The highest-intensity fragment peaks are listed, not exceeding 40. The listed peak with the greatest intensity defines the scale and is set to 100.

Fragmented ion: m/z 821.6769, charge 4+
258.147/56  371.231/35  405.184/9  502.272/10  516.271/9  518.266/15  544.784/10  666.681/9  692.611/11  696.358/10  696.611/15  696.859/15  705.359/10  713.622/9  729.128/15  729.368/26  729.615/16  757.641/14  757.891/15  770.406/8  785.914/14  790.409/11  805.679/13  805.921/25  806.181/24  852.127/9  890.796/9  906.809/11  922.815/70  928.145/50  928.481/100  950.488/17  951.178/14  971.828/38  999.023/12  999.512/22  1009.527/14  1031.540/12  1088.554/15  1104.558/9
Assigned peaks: {"y9": 1031.54, "y9^2": 516.27, "y10": 1088.55, "y10^2": 544.78, "y18^2": 950.49, "y19^2": 999.02, "y24^3": 852.13, "y26^3": 922.82, "y27^3": 971.83, "y28^3": 1009.53, "b3": 258.15, "b4": 371.23, "b5": 518.27, "prec-64^4": 805.68}
Ranking:
1) SGIIM(ox)PDTAKEKPQEGEVVAVGPGKMEKGER (confidence 90%)
Modifications: oxidation on M5
Error: +6.0 ppm
Matched intensity: 40%
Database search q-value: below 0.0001
Species: Acididesulfobacillus acetoxydans
Residues the ladder does not order: S1-I3, P6-D7, T8-K12, Q14-V21, P23-R31

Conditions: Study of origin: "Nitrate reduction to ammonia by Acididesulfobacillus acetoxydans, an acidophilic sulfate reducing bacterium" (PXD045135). Organism of origin: Acididesulfobacillus acetoxydans. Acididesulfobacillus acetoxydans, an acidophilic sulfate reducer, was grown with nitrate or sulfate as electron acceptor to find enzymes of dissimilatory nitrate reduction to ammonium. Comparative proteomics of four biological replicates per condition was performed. The sample: strain: DSM 29876; material: cells; medium: anoxic basal medium with glycerol and yeast extract; time: mid-exponential phase; treatment: nitrate as electron acceptor (20 mM nitrate). Digested with trypsin. Instrument: Orbitrap Exploris 480, HCD.